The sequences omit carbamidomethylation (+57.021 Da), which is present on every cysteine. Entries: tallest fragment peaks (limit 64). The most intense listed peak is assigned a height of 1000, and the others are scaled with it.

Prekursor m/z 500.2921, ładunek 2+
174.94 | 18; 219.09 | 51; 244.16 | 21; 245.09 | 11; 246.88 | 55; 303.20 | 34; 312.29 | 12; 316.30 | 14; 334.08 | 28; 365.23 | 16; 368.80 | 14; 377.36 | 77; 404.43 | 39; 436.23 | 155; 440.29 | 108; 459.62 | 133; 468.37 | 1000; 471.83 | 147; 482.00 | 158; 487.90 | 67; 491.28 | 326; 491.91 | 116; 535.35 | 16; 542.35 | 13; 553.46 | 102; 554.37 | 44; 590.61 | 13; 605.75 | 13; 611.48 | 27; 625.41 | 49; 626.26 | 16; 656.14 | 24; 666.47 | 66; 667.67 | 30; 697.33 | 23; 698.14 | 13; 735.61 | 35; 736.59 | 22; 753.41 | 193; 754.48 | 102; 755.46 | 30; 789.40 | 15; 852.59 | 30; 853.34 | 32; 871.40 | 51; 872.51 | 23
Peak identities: 303.20 is y(2) +RK, 440.29 is y(3) +H, 553.46 is y(4) +I, 666.47 is y(5) +I, 753.41 is y(6) +S, 377.36 is y(6)++, 852.59 is y(7) +V, 334.08 is b(3) +M[+15.9949]VS, 697.33 is b(6) +IIH, 853.34 is b(7) +R, 735.61 is y(6)-H2O, 219.09 is a(2), 491.28 is precursor-H2O++, 554.37 is y(4) 13C, 698.14 is b(6) 13C, 754.48 is y(6) 13C
Candidate: M[+15.9949]VSIIHRK (0.99)
PTMs: oxidation on M1
Monoisotopic mass: 998.5695 Da
Error: +0.1 ppm
Share of listed intensity explained: 35%
Bonds covered: 7 of 7
Measured neutral mass: 998.570 Da

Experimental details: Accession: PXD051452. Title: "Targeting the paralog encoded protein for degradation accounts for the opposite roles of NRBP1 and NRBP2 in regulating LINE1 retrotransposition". Biological source: Homo sapiens. Proteolytic enzyme: trypsin. Fragment masses are of low resolution, good to about 0.5 m/z.